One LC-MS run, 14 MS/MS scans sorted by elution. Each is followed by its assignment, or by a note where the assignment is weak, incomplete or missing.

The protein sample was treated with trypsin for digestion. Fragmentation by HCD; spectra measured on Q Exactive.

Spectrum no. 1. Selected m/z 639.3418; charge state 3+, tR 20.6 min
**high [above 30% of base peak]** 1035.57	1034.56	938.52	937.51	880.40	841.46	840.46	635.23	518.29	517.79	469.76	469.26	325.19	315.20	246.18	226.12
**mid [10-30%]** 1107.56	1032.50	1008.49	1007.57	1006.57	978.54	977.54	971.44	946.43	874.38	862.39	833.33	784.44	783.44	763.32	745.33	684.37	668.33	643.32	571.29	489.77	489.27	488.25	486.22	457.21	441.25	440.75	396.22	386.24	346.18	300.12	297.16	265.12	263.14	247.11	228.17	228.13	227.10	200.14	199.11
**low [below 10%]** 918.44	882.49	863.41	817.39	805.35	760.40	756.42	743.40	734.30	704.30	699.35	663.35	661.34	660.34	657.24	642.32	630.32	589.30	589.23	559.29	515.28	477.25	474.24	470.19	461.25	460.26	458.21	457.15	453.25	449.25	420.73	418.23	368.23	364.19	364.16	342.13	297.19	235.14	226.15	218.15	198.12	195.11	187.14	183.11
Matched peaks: -
Top candidate: none found
Precursor neutral mass: 1915.004 Da

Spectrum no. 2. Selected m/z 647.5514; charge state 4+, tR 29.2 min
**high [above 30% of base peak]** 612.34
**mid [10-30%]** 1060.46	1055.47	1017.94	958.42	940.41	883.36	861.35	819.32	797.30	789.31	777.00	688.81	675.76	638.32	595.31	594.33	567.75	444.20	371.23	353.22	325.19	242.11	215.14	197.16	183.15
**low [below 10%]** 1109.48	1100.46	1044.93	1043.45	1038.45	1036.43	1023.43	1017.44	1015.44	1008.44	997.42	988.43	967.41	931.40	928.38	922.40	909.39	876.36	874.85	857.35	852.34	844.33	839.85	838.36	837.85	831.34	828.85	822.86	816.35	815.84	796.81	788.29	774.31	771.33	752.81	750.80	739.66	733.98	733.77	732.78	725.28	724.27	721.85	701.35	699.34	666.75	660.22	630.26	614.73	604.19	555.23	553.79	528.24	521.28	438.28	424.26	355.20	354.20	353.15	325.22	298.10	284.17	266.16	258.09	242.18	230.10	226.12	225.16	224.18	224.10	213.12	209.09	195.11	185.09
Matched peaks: -
Top candidate: unassigned
Precursor neutral mass: 2586.176 Da

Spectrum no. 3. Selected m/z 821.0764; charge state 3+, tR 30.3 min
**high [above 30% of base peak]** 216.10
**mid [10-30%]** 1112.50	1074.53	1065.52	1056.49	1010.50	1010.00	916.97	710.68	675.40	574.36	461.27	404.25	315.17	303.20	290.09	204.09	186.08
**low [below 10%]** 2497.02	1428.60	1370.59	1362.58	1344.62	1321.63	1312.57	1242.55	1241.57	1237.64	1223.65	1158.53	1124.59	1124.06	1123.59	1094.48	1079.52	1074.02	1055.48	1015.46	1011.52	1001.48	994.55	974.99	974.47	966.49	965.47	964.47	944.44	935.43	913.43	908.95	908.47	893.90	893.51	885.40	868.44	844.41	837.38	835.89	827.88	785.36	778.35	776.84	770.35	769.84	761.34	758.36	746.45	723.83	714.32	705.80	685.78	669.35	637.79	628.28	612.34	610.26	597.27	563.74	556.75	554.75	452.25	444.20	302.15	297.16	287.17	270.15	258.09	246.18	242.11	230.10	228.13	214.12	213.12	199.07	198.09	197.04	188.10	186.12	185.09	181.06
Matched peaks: -
Top candidate: none found
Precursor neutral mass: 2460.207 Da

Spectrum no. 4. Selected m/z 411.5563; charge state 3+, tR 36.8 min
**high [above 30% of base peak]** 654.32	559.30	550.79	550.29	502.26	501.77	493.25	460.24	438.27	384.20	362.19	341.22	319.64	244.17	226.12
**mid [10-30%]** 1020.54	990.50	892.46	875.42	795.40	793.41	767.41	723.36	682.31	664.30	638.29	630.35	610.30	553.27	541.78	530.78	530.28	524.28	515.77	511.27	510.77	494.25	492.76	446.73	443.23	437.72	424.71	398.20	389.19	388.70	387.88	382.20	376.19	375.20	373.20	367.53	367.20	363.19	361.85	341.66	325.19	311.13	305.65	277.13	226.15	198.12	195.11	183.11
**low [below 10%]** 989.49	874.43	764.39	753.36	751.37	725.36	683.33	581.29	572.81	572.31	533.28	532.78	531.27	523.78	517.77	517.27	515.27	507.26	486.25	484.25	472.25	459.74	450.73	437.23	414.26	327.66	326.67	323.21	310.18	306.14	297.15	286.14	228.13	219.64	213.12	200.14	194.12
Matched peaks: y4++ = 219.64, y2-H2O = 226.15, y2 = 244.17, y3-H2O = 323.21, y3 = 341.22, y4 = 438.27, b9 = 989.49
Top candidate: (+57.02)-NPNAPMLPPPK, probability 20%; NPNAPM(+57.02)LPPPK, probability 10%
The fragments leave the site open.
Precursor neutral mass: 1231.647 Da

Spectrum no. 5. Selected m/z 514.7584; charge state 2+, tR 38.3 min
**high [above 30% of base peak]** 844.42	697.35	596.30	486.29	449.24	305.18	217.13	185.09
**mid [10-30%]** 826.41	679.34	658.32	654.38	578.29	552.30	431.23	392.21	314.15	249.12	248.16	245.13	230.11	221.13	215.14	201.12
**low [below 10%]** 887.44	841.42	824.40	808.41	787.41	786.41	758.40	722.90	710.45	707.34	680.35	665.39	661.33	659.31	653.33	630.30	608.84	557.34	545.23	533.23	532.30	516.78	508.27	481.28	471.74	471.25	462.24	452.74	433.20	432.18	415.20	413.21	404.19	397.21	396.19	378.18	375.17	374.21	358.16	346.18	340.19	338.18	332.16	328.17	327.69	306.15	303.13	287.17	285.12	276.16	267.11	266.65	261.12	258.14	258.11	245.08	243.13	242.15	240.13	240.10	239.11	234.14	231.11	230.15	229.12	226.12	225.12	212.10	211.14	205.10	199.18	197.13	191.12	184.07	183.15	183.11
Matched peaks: b2 = 185.09, FG internal = 205.10, PF-CO internal = 217.13, FT-CO internal = 221.13, y5++ = 225.12, y2-H2O = 230.15, FT-H2O internal = 231.11, PF internal = 245.13, y2 = 248.16, FT internal = 249.12, y3-H2O = 287.17, GSGT internal = 303.13, y3 = 305.18, TFG internal = 306.15, b3-H2O = 314.15, PFT-H2O internal = 328.17, b3 = 332.16, PFT internal = 346.18, y4-H2O = 374.21, y4 = 392.21, b4-H2O = 415.20, y5-H2O = 431.23, b4 = 433.20, y5 = 449.24, y9-H2O++ = 462.24, y6-H2O = 578.29, y6 = 596.30, y7-H2O = 679.34, y7 = 697.35, y8-H2O = 826.41, y8 = 844.42
Top candidate: SPFTFGSGTK, probability 99%
Mods: none
Mass error: +4.6 ppm
Matched intensity: 58%
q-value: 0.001
Precursor neutral mass: 1027.502 Da
Order not shown by the fragments: S1-P2, T9-K10

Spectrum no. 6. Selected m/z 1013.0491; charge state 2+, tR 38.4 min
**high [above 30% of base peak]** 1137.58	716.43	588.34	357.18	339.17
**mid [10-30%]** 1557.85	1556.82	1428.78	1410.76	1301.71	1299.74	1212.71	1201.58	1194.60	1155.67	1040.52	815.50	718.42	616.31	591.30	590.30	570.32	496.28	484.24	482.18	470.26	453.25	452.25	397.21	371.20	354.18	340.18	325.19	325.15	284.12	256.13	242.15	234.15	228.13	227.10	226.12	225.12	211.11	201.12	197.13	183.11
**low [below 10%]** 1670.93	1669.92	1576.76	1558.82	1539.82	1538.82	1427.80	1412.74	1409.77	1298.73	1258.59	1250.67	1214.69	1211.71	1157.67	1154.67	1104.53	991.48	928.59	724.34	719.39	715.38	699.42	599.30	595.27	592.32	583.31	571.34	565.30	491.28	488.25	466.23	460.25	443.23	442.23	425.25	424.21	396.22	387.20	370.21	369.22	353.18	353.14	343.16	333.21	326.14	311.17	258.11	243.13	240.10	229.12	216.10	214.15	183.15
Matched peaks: a2 = 201.12, b2-H2O = 211.11, SGA internal = 216.10, PGA internal = 226.12, b2 = 229.12, GAE-H2O internal = 240.10, GAE internal = 258.11, y3 = 333.21, b3-H2O = 339.17, b3 = 357.18, GAEL internal = 371.20, b4-H2O = 452.25, b4 = 470.26, y11 = 1155.67, y12 = 1212.71, y13 = 1299.74, y14-H2O = 1409.77, y14-NH3 = 1410.76, y14 = 1427.80, y15-NH3 = 1538.82, y15-NH3 13C = 1539.82
Top candidate: EVQLQQSGAELVK(+57.02)PGASVK, probability 35%; EVQLQQSGAE(+57.02)LVKPGASVK, probability 5%
The fragments leave the site open.
Precursor neutral mass: 2024.084 Da

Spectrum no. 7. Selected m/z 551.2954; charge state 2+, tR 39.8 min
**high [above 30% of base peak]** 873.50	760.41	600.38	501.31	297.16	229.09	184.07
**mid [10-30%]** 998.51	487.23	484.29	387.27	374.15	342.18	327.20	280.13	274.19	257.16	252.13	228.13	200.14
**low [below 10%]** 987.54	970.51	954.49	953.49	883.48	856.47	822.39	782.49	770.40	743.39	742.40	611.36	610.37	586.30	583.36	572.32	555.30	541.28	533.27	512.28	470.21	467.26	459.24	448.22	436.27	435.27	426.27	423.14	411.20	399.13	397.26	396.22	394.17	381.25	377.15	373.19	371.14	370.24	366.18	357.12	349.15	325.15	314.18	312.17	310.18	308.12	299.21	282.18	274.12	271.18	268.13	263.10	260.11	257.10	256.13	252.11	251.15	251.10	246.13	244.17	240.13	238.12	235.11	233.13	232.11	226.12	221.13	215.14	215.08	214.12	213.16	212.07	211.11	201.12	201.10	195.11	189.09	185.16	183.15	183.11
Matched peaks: LV-CO internal = 185.16, NL-CO internal = 200.14, a2 = 201.10, b2-NH3 = 212.07, LV internal = 213.16, VN internal = 214.12, NL internal = 228.13, b2 = 229.09, C(+57.02)V-CO internal = 232.11, LC(+57.02)-CO internal = 246.13, y2-NH3 = 257.16, C(+57.02)V internal = 260.11, LC(+57.02) internal = 274.12, y2 = 274.19, a3 = 314.18, b3-NH3 = 325.15, VNL internal = 327.20, b3 = 342.18, y3-NH3 = 370.24, LC(+57.02)V internal = 373.19, C(+57.02)VN internal = 374.15, y3 = 387.27, VNLV internal = 426.27, y4-NH3 = 484.29, NLC(+57.02)V internal = 487.23, y4 = 501.31, y5-NH3 = 583.36, y5 = 600.38, y6-NH3 = 743.39, y6 = 760.41, y7-NH3 = 856.47, y7 = 873.50, y8-NH3 = 970.51, y8 = 987.54
Top candidate: (+57.02)-GNLC(+57.02)VNLVR, probability 85%
Mods: carbamidomethylation on the N-terminus and carbamidomethylation on C4
Mass error: +0.2 ppm
Matched intensity: 66%
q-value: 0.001
Precursor neutral mass: 1100.576 Da
Order not shown by the fragments: V8-R9

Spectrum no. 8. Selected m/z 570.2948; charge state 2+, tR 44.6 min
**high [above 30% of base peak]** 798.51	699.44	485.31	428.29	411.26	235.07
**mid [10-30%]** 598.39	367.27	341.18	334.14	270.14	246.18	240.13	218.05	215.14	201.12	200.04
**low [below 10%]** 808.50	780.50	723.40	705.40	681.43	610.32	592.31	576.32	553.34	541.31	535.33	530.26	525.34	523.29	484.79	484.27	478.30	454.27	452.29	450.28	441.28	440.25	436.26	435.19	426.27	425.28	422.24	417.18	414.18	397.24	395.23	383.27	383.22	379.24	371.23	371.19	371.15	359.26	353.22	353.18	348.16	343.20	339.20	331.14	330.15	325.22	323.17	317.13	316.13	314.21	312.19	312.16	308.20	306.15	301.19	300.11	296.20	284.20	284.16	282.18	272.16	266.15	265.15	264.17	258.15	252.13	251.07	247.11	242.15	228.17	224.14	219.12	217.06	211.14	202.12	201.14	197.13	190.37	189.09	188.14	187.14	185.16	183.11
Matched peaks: -
Top candidate: none found
Precursor neutral mass: 1138.575 Da

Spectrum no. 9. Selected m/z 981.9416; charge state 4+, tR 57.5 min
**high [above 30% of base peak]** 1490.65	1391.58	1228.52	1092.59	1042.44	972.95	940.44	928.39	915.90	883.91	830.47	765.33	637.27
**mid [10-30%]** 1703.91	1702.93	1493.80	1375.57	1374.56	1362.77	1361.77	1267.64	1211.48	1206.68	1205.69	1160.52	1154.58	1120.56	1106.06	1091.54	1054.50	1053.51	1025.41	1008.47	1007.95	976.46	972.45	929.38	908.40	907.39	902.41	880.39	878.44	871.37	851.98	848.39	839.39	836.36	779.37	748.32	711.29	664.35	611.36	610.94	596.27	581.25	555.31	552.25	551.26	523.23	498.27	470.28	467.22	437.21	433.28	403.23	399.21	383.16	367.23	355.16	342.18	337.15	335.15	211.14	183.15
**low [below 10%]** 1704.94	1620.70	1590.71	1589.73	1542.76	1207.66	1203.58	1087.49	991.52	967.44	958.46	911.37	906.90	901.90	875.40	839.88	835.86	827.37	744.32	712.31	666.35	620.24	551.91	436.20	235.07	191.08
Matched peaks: SM(+15.99) internal = 235.07, y2 = 335.15, b5++ = 342.18, y3 = 436.20, y4 = 523.23, b16+++ = 610.94, y5-NH3 = 620.24, y5 = 637.27, y6-NH3 = 748.32, y6 = 765.33, b14-H2O++ = 835.86, b14-NH3++ = 836.36, b15-H2O++ = 871.37, b15++ = 880.39, b16-H2O++ = 906.90, b16-NH3++ = 907.39, y7-NH3 = 911.37, b16++ = 915.90, y7 = 928.39, b17++ = 972.45, b17++ 13C = 972.95, b18++ = 1007.95, y8-NH3 = 1025.41, y8 = 1042.44, y20-H2O++ = 1160.52, y9-NH3 = 1211.48, y9 = 1228.52, y10-NH3 = 1374.56, y10-NH3 13C = 1375.57, y10 = 1391.58, y11 = 1490.65, y12 = 1589.73
Top candidate: KMYFLTANHC(+57.02)GM(+31.99)TTAAIASSM(+15.99)VVYWNYQNSTC(+57.02)R, probability 60%; KM(+31.99)YFLTANHC(+57.02)GMTTAAIASSM(+15.99)VVYWNYQNSTC(+57.02)R, probability 20%
The fragments leave the site open.
Precursor neutral mass: 3923.737 Da

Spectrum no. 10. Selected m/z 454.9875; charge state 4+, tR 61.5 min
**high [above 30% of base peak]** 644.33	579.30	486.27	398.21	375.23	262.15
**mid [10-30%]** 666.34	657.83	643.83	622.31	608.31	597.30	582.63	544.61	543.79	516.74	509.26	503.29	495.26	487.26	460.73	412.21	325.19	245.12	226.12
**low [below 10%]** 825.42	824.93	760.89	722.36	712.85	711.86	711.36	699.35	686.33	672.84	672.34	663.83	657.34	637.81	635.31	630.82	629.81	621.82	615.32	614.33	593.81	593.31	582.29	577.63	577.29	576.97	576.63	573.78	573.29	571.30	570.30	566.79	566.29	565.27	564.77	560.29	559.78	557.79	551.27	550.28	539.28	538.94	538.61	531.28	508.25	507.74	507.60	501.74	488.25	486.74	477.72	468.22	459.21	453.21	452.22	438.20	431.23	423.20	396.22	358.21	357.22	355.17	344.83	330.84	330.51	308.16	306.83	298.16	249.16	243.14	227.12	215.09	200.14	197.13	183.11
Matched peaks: y4-H2O++ = 243.14, y2-NH3 = 245.12, y2 = 262.15, PQV internal = 325.19, y3-H2O = 357.22, y3-NH3 = 358.21, y3 = 375.23, b4 = 396.22, y8-H2O++ = 459.21, y8++ = 468.22, y4-NH3 = 486.27, PQVY internal = 488.25, y4 = 503.29, y9-H2O++ = 507.74, y9++ = 516.74, y10-NH3++ = 564.77, y10++ = 573.29, y12++ = 711.36, y12++ 13C = 711.86, y13++ = 760.89, y14++ = 824.93, y14++ 13C = 825.42
Top candidate: APQVYILPPPAEQLSR with a calcium ion in place of two protons (+37.947 Da) (unlocalised), probability 90%
Precursor neutral mass: 1815.921 Da

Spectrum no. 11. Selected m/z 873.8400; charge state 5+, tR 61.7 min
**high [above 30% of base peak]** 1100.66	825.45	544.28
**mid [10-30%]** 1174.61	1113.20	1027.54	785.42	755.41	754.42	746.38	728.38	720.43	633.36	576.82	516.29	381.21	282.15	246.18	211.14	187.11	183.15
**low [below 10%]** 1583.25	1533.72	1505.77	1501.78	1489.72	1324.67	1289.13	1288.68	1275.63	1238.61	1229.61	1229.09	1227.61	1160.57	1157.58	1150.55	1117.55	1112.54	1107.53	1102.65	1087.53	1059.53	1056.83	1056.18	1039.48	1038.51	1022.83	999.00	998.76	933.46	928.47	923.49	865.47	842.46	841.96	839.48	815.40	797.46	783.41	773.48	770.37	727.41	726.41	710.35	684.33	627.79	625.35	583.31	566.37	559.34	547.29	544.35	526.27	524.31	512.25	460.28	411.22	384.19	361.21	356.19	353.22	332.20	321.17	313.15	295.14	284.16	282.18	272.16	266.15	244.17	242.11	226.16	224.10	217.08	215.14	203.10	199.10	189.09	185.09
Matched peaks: b6-NH3++ = 313.15, y7-H2O++ = 384.19, y3 = 411.22, y10-NH3++ = 526.27, y5 = 583.31, b11++ = 627.79, b12++ = 684.33, b7 = 770.37, b8 = 933.46, b10 = 1107.53
Top candidate: RDPVSSQYSSFLFWRM(+15.99)PIPELDLSELEGLGLSDTATYK selected as M+1, probability 25%; RDPVSSQYSSFLFW(+15.99)RMPIPELDLSELEGLGLSDTATYK selected as M+1, probability 10%
The fragments leave the site open.
Precursor neutral mass: 4364.164 Da (M+1 peak)

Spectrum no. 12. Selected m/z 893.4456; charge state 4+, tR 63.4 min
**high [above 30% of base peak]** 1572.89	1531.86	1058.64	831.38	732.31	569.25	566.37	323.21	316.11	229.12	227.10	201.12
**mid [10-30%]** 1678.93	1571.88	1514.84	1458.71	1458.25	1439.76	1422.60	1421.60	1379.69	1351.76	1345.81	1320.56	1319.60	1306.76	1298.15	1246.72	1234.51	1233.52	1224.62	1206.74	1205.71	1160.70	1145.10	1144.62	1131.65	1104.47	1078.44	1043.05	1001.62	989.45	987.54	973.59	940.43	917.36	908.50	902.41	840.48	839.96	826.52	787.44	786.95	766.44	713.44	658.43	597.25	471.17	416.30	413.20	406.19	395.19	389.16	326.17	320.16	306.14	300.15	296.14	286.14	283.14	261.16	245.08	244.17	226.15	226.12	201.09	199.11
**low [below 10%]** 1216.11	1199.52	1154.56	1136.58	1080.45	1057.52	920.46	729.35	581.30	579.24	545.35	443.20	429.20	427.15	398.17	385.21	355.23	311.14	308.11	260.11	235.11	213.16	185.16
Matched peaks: a2 = 201.12, b2 = 229.12, b3 = 300.15, y3 = 416.30, b4 = 429.20, y4 = 545.35, y5 = 658.43, y9 = 1001.62, y10 = 1058.64, y11 = 1205.71, y12 = 1306.76
Top candidate: VEAEDLGVYYC(+57.02)FQGSHFPYTFGGGTKLEIKR selected as M+2, probability 80%; VEAEDLGVYYC(+57.02)FQ(+0.98)GSHFPYTFGGGTKLEIKR selected as M+1, probability 10%
Deamidation and a 13C precursor both add about 1 Da.
Precursor neutral mass: 3569.753 Da (M+2 peak)

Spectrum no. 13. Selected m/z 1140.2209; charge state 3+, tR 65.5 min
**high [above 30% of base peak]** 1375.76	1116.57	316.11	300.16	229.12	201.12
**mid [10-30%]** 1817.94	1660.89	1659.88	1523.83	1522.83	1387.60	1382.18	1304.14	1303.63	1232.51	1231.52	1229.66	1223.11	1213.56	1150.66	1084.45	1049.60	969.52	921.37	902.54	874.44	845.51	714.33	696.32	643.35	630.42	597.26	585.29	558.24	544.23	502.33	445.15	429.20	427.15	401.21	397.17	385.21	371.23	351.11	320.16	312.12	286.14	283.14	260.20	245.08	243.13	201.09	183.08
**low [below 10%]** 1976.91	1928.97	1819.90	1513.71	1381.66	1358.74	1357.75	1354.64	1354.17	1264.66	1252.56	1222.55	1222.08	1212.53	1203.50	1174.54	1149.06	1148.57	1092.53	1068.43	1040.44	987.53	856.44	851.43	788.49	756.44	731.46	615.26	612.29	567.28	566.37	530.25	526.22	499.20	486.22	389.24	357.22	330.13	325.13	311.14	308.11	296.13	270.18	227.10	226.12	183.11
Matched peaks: y2 = 260.20, y3-H2O = 371.23, y3 = 389.24, y4 = 502.33, y5 = 630.42, y6 = 731.46, y7 = 788.49, y8 = 845.51, y9 = 902.54, y10 = 1049.60, y11 = 1150.66
Top candidate: MEAEDLGIYFC(+57.02)SQTTHVPWTFGGGTKLEIK selected as M+3, probability 85%
Mods: carbamidomethylation on C11
Matched intensity: 10%
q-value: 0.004
Precursor neutral mass: 3417.641 Da (M+3 peak)
Order not shown by the fragments: M1-W19, I29-K30

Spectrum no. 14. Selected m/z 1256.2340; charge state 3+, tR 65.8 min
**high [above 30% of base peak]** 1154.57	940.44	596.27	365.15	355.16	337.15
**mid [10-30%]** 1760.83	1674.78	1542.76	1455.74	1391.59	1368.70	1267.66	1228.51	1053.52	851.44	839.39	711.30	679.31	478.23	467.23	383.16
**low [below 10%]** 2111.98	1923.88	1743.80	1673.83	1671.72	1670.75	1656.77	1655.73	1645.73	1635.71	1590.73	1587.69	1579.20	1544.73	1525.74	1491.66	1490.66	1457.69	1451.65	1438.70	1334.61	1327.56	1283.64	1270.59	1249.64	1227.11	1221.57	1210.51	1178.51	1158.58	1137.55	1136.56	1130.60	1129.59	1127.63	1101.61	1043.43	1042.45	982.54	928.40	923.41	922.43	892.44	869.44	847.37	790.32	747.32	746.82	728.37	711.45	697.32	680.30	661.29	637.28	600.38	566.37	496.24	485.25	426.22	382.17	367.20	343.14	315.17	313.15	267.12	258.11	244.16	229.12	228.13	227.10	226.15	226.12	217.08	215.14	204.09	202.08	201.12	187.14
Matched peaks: a2 = 267.12, y5 = 637.28, y7 = 928.40, y8 = 1042.45, y9-H2O = 1210.51, y10 = 1391.59, y11 = 1490.66, b26-H2O++ = 1491.66, b18-H2O = 1923.88
Top candidate: MYFLTANHC(+57.02)GMTTAAIASSM(+15.99)VVYWNYQNSTC(+57.02)R selected as M+2, probability 45%; MYFLTANHC(+57.02)GM(+15.99)TTAAIASSMVVYWNYQNSTC(+57.02)R selected as M+2, probability 10%
The fragments leave the site open.
Precursor neutral mass: 3765.680 Da (M+2 peak)